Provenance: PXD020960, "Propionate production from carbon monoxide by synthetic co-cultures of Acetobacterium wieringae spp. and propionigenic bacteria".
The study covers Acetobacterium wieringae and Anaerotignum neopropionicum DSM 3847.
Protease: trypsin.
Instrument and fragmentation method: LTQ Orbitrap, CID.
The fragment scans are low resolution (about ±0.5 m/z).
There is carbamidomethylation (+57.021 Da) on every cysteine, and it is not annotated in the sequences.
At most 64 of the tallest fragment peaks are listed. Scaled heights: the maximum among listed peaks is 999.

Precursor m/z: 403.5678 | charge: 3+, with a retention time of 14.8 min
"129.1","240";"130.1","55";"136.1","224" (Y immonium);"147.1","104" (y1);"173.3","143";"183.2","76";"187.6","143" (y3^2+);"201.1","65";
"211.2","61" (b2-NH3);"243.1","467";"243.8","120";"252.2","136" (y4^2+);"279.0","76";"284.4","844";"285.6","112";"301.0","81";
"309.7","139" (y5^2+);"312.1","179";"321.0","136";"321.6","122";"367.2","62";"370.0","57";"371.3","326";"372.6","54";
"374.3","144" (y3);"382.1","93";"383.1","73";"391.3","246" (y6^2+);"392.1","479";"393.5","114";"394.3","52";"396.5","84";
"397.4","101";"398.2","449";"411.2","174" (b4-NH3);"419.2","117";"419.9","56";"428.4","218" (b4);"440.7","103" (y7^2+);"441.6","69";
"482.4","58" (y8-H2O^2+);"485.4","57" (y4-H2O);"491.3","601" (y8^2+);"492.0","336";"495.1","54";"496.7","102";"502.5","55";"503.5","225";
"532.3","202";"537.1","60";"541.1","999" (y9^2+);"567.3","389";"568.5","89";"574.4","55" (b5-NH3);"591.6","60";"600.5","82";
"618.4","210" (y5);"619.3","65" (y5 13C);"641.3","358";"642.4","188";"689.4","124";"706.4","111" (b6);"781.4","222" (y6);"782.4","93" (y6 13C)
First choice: KVTVYDEVKK, 99%
Mods: none
Molecular formula: C55H93N13O17
Calculated monoisotopic mass: 1207.6812 Da
Precursor mass error: +0.3 ppm
Protein: Large ribosomal subunit protein bL17 (rplQ, A0A136WCU4)
Protein positions: 88-97
Organism: Anaerotignum neopropionicum
Observed mass: 1207.682 Da